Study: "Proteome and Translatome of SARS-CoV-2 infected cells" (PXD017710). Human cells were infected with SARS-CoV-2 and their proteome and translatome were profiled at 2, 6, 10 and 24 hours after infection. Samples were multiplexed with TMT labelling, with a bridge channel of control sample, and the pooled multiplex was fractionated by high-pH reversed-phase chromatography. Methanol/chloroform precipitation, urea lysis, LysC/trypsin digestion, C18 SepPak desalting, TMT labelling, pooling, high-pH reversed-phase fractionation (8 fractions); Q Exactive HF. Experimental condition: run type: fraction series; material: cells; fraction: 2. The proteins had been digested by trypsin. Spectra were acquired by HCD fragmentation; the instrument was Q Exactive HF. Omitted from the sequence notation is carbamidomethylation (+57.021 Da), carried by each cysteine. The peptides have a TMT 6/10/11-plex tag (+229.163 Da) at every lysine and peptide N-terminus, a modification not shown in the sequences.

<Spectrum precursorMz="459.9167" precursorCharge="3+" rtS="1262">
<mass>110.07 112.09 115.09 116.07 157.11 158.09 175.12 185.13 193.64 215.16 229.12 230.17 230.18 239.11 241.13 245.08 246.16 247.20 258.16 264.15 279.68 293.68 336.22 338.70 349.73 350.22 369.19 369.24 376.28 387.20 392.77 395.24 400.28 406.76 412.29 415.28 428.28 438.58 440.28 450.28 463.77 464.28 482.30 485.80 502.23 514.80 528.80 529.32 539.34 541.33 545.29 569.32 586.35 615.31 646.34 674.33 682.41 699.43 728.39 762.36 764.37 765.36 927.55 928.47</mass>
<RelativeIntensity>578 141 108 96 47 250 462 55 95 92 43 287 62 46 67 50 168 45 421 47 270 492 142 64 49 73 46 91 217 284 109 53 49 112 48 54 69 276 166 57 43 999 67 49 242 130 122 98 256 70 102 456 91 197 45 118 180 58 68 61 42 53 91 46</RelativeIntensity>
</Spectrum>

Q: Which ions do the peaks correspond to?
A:
mz,ion
175.12,y1 +R
193.64,b1++ +R
586.35,b3 +AE
293.68,b3++
699.43,b4 +I
350.22,b4++
406.76,b5++ +L
927.55,b6 +D
464.28,b6++
528.80,b7++ +E
157.11,y1-H2O
158.09,y1-NH3
258.16,y2-CH4SO
387.20,y3-CH4SO
502.23,y4-CH4SO
615.31,y5-CH4SO
728.39,y6-CH4SO
928.47,y8-CH4SO
440.28,b2-NH3
569.32,b3-NH3
682.41,b4-NH3
438.58,parent-CH4SO+++
112.09,Imm-R-NH3
230.17,tag ion

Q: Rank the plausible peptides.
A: RAEILDEM(ox)R
Reliability: firm
Close rivals: none close